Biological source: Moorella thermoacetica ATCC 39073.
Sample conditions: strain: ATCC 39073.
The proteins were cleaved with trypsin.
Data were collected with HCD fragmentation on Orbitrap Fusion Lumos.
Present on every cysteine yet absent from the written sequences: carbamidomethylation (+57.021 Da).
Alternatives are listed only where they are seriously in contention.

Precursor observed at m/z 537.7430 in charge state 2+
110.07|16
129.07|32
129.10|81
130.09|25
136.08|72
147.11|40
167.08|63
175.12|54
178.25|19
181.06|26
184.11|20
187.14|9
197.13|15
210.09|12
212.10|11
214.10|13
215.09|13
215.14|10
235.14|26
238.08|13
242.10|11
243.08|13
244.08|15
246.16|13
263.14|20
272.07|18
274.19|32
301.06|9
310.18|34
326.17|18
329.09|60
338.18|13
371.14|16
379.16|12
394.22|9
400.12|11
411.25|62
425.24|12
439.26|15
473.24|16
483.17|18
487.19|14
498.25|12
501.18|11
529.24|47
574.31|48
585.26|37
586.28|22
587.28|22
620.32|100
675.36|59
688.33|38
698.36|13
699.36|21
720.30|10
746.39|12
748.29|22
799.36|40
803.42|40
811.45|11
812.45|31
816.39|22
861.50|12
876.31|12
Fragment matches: 175.12 y_1 +R, 274.19 y_2 +V, 411.25 y_3 +H, 574.31 y_4 +Y, 675.36 y_5 +T, 338.18 y_5++, 746.39 y_6 +A, 803.42 y_7 +G, 272.07 b_2 +(-17.03)-QC, 329.09 b_3 +G, 400.12 b_4 +A, 501.18 b_5 +T, 394.22 y_3-NH3, 483.17 b_5-H2O, 244.08 a_2, 110.07 H immonium, 136.08 Y immonium
First choice: (-17.03)-QCGATYHVR, 0.99
Calculated monoisotopic mass: 1073.4713 Da | Precursor error: +0.2 ppm | Matched intensity: 33% | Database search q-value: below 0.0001 | Neutral mass: 1073.471 Da | Order taken from the database: Q1-C2
Another precursor seems to contribute: QMQTNYYK, charge 2, m/z 538.25; its peaks: 147.11 y_1, 310.18 y_2, 473.24 y_3, 587.28 y_4, 688.33 y_5, 816.39 y_6